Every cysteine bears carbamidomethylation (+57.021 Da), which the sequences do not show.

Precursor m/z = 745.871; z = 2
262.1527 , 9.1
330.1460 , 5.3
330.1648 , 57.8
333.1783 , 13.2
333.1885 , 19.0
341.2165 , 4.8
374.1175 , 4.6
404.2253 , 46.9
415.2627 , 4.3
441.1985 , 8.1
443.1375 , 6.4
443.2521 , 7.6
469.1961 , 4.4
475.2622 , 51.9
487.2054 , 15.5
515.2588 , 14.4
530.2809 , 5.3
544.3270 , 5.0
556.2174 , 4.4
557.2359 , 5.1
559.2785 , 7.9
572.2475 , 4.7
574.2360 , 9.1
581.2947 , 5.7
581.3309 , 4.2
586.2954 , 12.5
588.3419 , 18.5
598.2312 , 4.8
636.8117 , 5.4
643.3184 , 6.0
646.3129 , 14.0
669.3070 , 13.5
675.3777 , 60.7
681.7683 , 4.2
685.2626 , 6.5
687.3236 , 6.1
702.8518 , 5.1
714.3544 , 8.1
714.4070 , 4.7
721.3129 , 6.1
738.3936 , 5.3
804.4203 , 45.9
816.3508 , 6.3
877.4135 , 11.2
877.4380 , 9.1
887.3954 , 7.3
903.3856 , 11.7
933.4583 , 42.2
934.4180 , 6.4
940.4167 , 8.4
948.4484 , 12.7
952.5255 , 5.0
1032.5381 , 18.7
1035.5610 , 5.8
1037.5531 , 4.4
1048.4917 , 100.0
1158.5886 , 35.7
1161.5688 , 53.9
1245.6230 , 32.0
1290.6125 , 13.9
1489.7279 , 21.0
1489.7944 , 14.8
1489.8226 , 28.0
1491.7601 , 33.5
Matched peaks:
262.1527 y2 +SR
333.1885 y3 +A
404.2253 y4 +A
475.2622 y5 +A
588.3419 y6 +L
675.3777 y7 +S
804.4203 y8 +E
933.4583 y9 +E
1048.4917 y10 +D
1161.5688 y11 +I
581.2947 y11++
1290.6125 y12 +E
330.1648 b3 +SIE
443.2521 b4 +I
687.3236 b6 +DE
816.3508 b7 +E
903.3856 b8 +S
636.8117 y12-H2O++
669.3070 b6-H2O
374.1175 internal DEE
487.2054 internal EIDE
Candidates: {"SIEIDEESLAAASR": "almost certain"}
Mods: none
Elemental formula: C61H103N17O26
Calculated monoisotopic mass: 1489.7260 Da
Matched intensity: 58%
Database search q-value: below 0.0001
Organism: Caulobacter vibrioides
Neutral mass: 1489.727 Da
Probable co-eluting peptide: FVSPIAYQAPQDR [z=2] - y4 515.2588, y5 586.2954, y6 714.3544, y7 877.4135, y8 948.4484, y10 1158.5886, y11 1245.6230

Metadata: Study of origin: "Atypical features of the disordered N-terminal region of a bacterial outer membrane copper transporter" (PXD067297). Material from Caulobacter vibrioides NA1000 was analysed. Sample conditions: strain: NA1000; medium: PYE. The protease here was trypsin. Source instrument: timsTOF Pro.